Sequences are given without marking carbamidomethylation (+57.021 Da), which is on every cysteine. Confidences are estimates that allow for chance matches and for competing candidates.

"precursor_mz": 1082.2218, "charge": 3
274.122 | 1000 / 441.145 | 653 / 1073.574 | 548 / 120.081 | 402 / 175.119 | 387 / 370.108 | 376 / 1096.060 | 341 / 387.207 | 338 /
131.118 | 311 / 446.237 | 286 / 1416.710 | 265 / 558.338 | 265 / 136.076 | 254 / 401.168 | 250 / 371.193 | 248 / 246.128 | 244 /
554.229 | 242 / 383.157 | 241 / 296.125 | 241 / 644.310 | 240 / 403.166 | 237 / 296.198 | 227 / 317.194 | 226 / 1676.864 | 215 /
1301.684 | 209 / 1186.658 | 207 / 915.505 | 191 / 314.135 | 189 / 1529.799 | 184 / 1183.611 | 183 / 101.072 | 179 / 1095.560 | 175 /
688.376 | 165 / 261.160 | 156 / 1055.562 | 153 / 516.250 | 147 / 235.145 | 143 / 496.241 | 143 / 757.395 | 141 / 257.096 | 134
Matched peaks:
mz,ion
175.12,y1
317.19,y3
446.24,y4
688.38,y5
915.51,y7
1073.57,y9
1186.66,y10
1301.68,y11
1416.71,y12
1529.80,y13
1676.86,y14
1095.56,y19^2
274.12,b2
387.21,b3
516.25,b4
644.31,b5
757.40,b6
1055.56,b9
246.13,a2
261.16,internal IF
296.13,internal PSE-18
314.14,internal PSE
371.19,internal LEQ
401.17,internal PSES
403.17,internal CLE
101.07,immonium Q
120.08,immonium F
1096.06,y19^2 M+1
Assignment: LCLEQLGLQPSESIFLDDLGTNLK[GG]EAAR [99%]
Elemental formula: C140H230N38O48S
Calculated monoisotopic mass: 3243.6445 Da
Mass error: -0.3 ppm
Matched intensity: 70%
Backbone bonds with an ion: 17 of 27
Organism: Homo sapiens
Neutral mass: 3243.644 Da

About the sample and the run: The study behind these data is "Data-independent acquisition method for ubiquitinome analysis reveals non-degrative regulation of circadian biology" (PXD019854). The sample is from Homo sapiens. Conditions of this sample: strain: U2OS; material: cells; treatment: MG132 (proteasome inhibitor); dose: 10 µM; time: 4 h; medium: DMEM with 10% fetal bovine serum; extract: diGly (K-ε-GG) antibody enrichment; fraction: pool P2. Digestion protease: trypsin. The instrument in this experiment was Q Exactive; ions were fragmented by HCD.